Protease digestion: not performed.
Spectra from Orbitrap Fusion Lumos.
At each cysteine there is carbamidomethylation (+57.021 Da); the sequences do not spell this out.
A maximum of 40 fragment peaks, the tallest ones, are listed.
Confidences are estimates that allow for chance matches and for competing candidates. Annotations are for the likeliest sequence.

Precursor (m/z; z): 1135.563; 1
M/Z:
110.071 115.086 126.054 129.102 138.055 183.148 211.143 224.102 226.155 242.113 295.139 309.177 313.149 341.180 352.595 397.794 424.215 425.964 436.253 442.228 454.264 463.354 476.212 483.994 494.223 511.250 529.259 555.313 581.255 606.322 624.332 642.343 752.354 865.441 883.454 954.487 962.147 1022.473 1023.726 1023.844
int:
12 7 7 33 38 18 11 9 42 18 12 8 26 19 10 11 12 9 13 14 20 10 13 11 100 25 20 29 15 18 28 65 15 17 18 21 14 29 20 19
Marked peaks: [(494.223, "y5"), (581.255, "y6 +S"), (1022.473, "y10"), (211.143, "b2 +LP"), (454.264, "b4 +KD"), (555.313, "b5 +T"), (642.343, "b6 +S"), (883.454, "b9 +PGS"), (954.487, "b10 +A"), (476.212, "y5-H2O"), (624.332, "b6-H2O"), (865.441, "b9-H2O"), (183.148, "a2"), (224.102, "internal-SPG-H2O"), (226.155, "internal-PK"), (242.113, "internal-SPG"), (313.149, "internal-PGSA"), (341.180, "internal-PKD"), (442.228, "internal-PKDT"), (529.259, "internal-PKDTS")]
Match: LPKDTSPGSAY (0.99)
Calculated monoisotopic mass: 1134.5557 Da | Matched intensity: 64% | Protein: 26S proteasome non-ATPase regulatory subunit 1 (PSMD1, Q99460) | Residues: 427-437 | Observed mass: 1134.556 Da | Order taken from the database: K3-D4, P7-S9